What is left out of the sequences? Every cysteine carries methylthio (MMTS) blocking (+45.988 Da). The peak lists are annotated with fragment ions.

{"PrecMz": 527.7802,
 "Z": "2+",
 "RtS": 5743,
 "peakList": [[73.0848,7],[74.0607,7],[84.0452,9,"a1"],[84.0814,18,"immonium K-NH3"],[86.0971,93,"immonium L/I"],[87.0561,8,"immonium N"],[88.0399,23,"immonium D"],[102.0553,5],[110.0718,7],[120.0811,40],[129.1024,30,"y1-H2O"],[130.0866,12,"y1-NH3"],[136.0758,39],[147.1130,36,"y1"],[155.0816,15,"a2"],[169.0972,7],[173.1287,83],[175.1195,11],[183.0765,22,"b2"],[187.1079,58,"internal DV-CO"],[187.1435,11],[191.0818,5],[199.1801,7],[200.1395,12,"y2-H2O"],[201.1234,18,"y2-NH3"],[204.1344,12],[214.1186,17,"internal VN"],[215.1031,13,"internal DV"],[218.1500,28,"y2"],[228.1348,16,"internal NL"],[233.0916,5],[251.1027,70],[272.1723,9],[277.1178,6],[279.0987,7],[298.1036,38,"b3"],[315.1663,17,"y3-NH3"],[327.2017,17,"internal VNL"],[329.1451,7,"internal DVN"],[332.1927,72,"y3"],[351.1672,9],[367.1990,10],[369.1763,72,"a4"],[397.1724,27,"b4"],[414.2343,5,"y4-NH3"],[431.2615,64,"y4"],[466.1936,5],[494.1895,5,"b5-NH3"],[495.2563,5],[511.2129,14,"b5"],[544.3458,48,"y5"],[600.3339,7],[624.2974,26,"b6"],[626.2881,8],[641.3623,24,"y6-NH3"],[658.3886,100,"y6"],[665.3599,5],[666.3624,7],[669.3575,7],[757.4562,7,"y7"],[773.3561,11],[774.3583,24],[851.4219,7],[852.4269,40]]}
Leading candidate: [Gln->pyro-Glu]-QADVNLVNAK
Confidence: 99%
Mods: cyclisation to pyroglutamate on the N-terminus
Elemental formula: C45H75N13O16
Monoisotopic mass: 1053.5455 Da
Error: +0.4 ppm
Share of listed intensity explained: 67%
Bonds covered: 8 of 9
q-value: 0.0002
Taxon: Homo sapiens
Precursor neutral mass: 1053.546 Da

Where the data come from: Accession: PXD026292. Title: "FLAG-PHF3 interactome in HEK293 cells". The specimen is from Homo sapiens. Sample conditions: strain: HEK293T; material: cells (anti-FLAG immunoprecipitate); treatment: empty vector control; time: 48 h after transfection; extract: glycine eluate, trypsin digest. Cleaved with trypsin. Fragment spectra were generated by HCD and measured on Q Exactive.